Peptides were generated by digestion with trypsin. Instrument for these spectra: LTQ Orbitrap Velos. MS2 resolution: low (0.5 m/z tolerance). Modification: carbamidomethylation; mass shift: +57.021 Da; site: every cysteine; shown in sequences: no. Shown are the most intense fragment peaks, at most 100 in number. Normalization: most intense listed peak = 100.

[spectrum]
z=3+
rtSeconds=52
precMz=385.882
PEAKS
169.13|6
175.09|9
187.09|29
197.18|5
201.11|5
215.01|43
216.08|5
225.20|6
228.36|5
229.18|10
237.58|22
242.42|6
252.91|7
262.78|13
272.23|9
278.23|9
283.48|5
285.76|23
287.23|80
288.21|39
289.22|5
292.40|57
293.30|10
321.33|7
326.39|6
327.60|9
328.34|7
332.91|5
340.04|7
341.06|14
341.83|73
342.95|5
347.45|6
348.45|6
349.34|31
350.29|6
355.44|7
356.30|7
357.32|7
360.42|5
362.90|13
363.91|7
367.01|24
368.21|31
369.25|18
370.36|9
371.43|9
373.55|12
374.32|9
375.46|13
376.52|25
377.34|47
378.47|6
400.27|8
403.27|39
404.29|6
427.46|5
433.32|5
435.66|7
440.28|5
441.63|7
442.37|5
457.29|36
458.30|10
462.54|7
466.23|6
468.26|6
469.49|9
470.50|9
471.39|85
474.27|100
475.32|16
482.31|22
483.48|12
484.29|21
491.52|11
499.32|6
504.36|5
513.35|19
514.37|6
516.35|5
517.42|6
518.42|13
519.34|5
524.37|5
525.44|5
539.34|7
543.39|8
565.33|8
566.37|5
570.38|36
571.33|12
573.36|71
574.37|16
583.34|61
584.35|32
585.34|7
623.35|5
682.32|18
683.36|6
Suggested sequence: DVATPVVADIR (99%)
Elemental formula: C50H86N14O17
Theoretical neutral mass: 1154.6295 Da
Explained intensity: 54%
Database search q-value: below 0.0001
Precursor neutral mass: 1154.624 Da
Fragment annotation:
y1 175.09
y2 288.21
y3 403.27
y4 474.27
y5 573.36
y5^2 287.23
y9^2 471.39
b2 215.01
b5 484.29
b6 583.34
b6^2 292.40
b7 682.32
b7^2 341.83
b8^2 377.34
b10^2 491.52
b8-18^2 368.21
b10-18^2 482.31
a2 187.09
y3 isotope 404.29
y4 isotope 475.32
y5 isotope 574.37
b7 isotope 683.36